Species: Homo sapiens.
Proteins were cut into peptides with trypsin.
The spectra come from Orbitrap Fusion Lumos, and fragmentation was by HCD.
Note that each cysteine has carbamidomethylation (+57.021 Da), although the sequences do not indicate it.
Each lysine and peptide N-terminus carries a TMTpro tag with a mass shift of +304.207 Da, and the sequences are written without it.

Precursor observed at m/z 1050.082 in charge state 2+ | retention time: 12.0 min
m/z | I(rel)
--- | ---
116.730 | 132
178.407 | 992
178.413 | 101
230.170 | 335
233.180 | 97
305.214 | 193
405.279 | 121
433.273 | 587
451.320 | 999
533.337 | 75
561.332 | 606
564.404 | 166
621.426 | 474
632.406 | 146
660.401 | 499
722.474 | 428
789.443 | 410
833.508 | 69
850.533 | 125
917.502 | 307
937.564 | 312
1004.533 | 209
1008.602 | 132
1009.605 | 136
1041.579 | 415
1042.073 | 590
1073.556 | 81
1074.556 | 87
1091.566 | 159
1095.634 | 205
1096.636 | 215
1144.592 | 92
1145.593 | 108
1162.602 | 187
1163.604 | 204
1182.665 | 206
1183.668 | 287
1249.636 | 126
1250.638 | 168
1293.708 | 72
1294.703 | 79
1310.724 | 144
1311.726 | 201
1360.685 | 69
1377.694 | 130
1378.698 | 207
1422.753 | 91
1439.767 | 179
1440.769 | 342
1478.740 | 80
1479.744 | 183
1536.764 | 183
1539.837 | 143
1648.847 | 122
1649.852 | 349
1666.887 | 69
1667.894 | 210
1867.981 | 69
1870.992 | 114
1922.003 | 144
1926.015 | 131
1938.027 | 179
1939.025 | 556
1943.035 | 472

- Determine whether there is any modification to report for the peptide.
  None.

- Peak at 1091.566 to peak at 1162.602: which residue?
  gap=71.036; residue=alanine (A); residue mass=71.037

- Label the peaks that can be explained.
  451.320: y1 +K
564.404: y2 +I
621.426: y3 +G
722.474: y4 +T
850.533: y5 +Q
937.564: y6 +S
1008.602: y7 +A
1095.634: y8 +S
1182.665: y9 +S
1310.724: y10 +Q
1439.767: y11 +E
1666.887: y13 +QV
433.273: b1 +Q
561.332: b2 +Q
660.401: b3 +V
789.443: b4 +E
917.502: b5 +Q
1004.533: b6 +S
1091.566: b7 +S
1162.602: b8 +A
1249.636: b9 +S
1377.694: b10 +Q
1478.740: b11 +T
1648.847: b13 +GI
833.508: y5-NH3
1293.708: y10-NH3
1422.753: y11-NH3
1073.556: b7-H2O
1144.592: b8-H2O
405.279: a1
533.337: a2
632.406: a3
1041.579: precursor-NH3 2+
305.214: tag ion
1009.605: y7 M+1
1042.073: precursor-NH3 2+ M+1
1074.556: b7-H2O M+1
1096.636: y8 M+1
1145.593: b8-H2O M+1
1163.604: b8 M+1
1183.668: y9 M+1
1250.638: b9 M+1
1294.703: y10-NH3 M+1
1311.726: y10 M+1
1378.698: b10 M+1

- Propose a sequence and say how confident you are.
  * QQVEQSSASQTGIK (0.99)

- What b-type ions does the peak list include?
  b1, b2, b3, b4, b5, b6, b7, b8, b9, b10, b11 and b13.

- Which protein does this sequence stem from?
  Serine/threonine-protein kinase WNK1 (WNK1, Q9H4A3), residues 591 to 604.

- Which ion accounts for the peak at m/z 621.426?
  Peak at m/z 621.426, assigned y3: the last 3 residues (GIK), charge 1+.

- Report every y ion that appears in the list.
  y1, y2, y3, y4, y5, y6, y7, y8, y9, y10, y11 and y13.